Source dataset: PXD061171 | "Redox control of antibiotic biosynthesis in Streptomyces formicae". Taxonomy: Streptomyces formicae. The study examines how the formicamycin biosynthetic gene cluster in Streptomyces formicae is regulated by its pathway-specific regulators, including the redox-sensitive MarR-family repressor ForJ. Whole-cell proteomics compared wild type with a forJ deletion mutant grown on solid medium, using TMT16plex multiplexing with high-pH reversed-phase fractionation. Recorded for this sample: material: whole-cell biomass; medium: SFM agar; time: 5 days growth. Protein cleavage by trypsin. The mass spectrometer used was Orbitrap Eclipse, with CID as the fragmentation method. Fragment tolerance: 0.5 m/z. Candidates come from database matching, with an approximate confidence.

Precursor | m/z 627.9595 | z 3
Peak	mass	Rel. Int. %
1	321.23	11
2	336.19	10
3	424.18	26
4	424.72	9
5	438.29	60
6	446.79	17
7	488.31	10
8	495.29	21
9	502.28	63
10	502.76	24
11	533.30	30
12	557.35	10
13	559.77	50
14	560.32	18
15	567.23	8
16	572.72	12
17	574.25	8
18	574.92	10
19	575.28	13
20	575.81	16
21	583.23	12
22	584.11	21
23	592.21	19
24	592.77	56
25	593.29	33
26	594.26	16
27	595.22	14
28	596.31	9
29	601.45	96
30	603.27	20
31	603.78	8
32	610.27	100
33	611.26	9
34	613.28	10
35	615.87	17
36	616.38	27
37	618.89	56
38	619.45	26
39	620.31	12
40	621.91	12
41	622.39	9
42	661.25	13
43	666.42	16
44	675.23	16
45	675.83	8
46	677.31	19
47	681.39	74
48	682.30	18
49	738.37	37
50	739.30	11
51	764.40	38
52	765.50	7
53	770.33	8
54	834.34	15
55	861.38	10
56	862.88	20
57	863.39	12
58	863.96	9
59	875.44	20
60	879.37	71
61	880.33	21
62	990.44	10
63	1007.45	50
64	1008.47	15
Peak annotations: {"533.30": "y5", "620.31": "y6 +S", "677.31": "y7 +G", "764.40": "y8 +S", "879.37": "y9 +D", "1007.45": "y10 +Q", "572.72": "y11^2 +H", "601.45": "y12^2 +G", "681.39": "b4", "738.37": "b5 +G", "875.44": "b6 +H", "438.29": "b6^2", "502.28": "b7^2 +Q", "559.77": "b8^2 +D", "675.23": "b11^2 +SGS", "990.44": "y10-17", "666.42": "b11-18^2", "603.27": "b9^2 or y6-17", "682.30": "b4 M+1", "739.30": "b5 M+1", "765.50": "y8 M+1", "880.33": "y9 M+1", "1008.47": "y10 M+1"}
Peptide call: (+304.21)-GGFDGHQDSGSPSSSR
Est. probability: 0.99
Formula: C70[13C]7H117N23[15N]2O30; Error: -0.4 ppm; Share of listed intensity explained: 50%; Residues whose order the peaks leave open: G1-D4, P12-R16